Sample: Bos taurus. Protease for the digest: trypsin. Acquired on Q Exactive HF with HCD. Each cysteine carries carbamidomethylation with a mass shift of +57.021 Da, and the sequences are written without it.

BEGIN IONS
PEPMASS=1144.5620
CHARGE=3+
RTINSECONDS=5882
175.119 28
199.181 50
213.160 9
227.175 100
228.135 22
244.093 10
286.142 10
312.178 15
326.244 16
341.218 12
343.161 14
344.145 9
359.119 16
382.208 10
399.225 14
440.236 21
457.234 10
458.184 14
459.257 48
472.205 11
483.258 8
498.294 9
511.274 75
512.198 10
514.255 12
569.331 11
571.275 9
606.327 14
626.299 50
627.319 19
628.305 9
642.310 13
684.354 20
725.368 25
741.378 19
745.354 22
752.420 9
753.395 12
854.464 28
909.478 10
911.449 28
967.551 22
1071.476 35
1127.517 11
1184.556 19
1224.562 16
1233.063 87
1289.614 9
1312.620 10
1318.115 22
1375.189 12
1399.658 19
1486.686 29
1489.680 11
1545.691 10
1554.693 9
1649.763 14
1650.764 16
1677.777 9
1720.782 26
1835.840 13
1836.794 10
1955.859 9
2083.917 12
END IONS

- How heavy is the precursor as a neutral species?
  3430.664 Da, which is the difference m/z − 1.00728 multiplied by 3.

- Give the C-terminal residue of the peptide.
  R = arginine.

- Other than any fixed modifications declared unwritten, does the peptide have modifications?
  No.

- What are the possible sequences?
  ILVQDDLGLPNGLTFDAYSSQLCWVDAGAHR
Posterior probability: 99%
Alternatives: none in contention

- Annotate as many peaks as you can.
  175.119: y1, 312.178: y2, 440.236: y4, 511.274: y5, 626.299: y6, 725.368: y7, 911.449: y8, 1071.476: y9, 1184.556: y10, 1312.620: y11, 1399.658: y12, 1486.686: y13, 1649.763: y14, 1720.782: y15, 1835.840: y16, 2083.917: y18, 1127.517: y20++, 1233.063: y22++, 1289.614: y23++, 1318.115: y24++, 1489.680: y27++, 227.175: b2, 326.244: b3, 569.331: b5, 684.354: b6, 854.464: b8, 967.551: b9, 1224.562: y22-NH3++, 199.181: a2, 213.160: int(LV), 228.135: int(VQ), 244.093: int(QD), 286.142: int(DLG), 341.218: int(LVQ), 343.161: int(VQD), 344.145: int(DDL), 359.119: int(QDD), 382.208: int(GLPN), 399.225: int(DLGL), 472.205: int(QDDL), 483.258: int(PNGLT), 1650.764: y14 isotope

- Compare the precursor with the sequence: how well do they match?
  +0.8 ppm, based on a calculated m/z of 1144.5611.